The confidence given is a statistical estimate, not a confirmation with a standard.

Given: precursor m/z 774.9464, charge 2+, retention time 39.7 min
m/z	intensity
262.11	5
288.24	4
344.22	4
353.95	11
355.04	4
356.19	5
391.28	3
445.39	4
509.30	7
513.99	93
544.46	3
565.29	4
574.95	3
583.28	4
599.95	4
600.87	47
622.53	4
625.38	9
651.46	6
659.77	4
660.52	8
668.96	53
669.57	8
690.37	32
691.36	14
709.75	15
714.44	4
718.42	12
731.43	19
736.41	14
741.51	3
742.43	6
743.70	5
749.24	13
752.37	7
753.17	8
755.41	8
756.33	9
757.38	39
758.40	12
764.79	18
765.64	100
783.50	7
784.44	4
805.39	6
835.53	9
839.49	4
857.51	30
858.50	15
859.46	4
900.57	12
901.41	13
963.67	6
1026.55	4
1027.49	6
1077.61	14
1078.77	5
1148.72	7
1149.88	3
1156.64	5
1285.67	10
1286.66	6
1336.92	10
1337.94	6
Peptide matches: {"IVSTANQVNLSFKK": "secure"}
PTMs: none
Elemental formula: C69H117N19O21
Monoisotopic mass: 1547.8671 Da
Error: +7.2 ppm
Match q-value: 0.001
Protein's organism: Acidithiobacillus caldus
Peak assignments:
y4	509.30
y5	622.53
y6	736.41
y7	835.53
y8	963.67
y9	1077.61
y10	1148.72
y10(2+)	574.95
y11(2+)	625.38
y12	1336.92
y12(2+)	668.96
b7	714.44
y6-H2O or y13(2+)	718.42
prec-H2O(2+)	765.64
y9 iso1	1078.77
y10 iso1	1149.88
y12 iso1	1337.94

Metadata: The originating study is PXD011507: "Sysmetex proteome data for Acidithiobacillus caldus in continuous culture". Sampled organism(s): Acidithiobacillus caldus. Sample conditions: strain: DSM 8584; genome: GCF_000175575.2; setting: axenic continuous culture, 38 °C; medium: Mackintosh basal salt medium with 5 mM potassium tetrathionate, pH 2.0. The enzyme used for digestion was trypsin. The measurements used LTQ Orbitrap Elite as the mass spectrometer and CID for fragmentation. Fragment m/z values are accurate only to about 0.5.